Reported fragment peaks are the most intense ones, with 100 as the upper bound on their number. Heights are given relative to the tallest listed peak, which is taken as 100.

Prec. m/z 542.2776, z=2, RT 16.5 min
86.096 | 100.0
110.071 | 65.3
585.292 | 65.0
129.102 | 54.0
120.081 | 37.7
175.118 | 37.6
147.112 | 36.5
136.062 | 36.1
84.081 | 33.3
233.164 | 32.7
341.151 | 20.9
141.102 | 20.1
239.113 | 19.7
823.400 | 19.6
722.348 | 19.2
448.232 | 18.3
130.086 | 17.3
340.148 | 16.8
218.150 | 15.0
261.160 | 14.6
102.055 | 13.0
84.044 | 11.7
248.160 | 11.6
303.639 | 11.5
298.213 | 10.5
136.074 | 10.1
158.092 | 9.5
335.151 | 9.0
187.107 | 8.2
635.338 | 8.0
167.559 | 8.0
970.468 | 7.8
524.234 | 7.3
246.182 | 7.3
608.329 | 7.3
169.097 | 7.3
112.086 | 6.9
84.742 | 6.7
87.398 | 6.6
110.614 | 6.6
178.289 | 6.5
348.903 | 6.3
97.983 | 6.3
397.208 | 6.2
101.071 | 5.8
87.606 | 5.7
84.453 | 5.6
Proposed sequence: IFTHHLC[Carbamidomethyl]R, very high, 99%
Mods: carbamidomethylation on C7; Molecular formula: C48H74N16O11S; Theoretical neutral mass: 1082.5444 Da; Error: -3.4 ppm; Share of listed intensity explained: 52%; Bonds covered: 7 of 7; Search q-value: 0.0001; Protein match: Myb-binding protein 1A (MYBBP1A, Q9BQG0)
Annotation: 86.10 is immonium L/I | 110.07 is immonium H | 112.09 is immonium R-NH3 | 120.08 is immonium F | 158.09 is y1-NH3 | 175.12 is y1 | 233.16 is a2 | 239.11 is int(TH) | 261.16 is b2 | 335.15 is y2 | 448.23 is y3 | 585.29 is y4 | 722.35 is y5 | 823.40 is y6 | 970.47 is y7

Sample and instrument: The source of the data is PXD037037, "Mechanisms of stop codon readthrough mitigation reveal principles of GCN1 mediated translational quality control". Species in the dataset: Caenorhabditis elegans and Homo sapiens. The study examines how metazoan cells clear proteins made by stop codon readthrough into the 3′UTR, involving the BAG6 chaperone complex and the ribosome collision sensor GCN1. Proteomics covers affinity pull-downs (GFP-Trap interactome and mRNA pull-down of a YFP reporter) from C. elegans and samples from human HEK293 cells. Proteolytic enzyme: trypsin. Data were collected with HCD fragmentation on Q Exactive HF.